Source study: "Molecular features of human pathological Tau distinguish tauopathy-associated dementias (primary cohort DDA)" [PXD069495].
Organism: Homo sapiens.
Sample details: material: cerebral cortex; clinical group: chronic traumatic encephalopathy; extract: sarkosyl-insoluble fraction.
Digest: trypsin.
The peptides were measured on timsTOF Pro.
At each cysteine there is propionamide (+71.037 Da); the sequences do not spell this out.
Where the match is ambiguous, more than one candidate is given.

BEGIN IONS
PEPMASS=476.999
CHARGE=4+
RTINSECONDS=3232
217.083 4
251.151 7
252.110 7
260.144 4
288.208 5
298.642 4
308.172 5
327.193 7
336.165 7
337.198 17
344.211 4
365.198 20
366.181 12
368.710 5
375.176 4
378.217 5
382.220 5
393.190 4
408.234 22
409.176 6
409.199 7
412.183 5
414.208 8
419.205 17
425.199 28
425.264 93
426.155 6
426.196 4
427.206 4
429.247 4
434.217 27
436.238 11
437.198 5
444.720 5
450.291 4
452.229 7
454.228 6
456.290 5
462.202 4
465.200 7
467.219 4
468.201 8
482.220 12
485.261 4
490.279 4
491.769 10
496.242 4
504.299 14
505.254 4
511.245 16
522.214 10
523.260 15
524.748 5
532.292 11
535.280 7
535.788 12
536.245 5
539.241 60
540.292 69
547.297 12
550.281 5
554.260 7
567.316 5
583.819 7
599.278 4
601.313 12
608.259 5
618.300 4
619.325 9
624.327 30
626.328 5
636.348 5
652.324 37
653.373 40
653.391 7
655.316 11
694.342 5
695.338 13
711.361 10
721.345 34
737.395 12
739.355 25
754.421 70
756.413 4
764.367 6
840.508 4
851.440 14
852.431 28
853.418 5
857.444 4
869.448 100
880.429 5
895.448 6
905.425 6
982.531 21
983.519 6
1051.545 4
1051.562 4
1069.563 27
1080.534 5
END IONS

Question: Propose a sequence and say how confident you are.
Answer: CLHGGLSPSIDTLDHIR (near certain, 99%)

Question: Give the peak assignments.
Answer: y7 (869.45) | y3 (425.26) | y6 (754.42) | y4 (540.29) | b5 (539.24) | y5 (653.37) | b6 (652.32) | b7-H2O (721.35) | a6 (624.33) | y7-NH3 (852.43) | b3 (425.20) | y9 (1069.56) | b7 (739.36) | y3-NH3 (408.23) | y8 (982.53) | a5 (511.25) | y4-NH3 (523.26) | y7-H2O (851.44) | b4 (482.22) | y6-NH3 (737.40) | a7 (711.36) | y8++ (491.77) | internal LH (251.15) | internal HGG (252.11) | y9++ (535.28) | y5++ (327.19) | y10++ (583.82) | b9-H2O (905.43) | internal LHG (308.17) | y5-NH3 (636.35) | y6-H2O++ (368.71) | y16-NH3++ (857.44) | y9-H2O (1051.55) | internal DT (217.08) | a2 (260.14)

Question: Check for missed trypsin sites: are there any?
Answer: It has none.

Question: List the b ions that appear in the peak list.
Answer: b3, b4, b5, b6 and b7.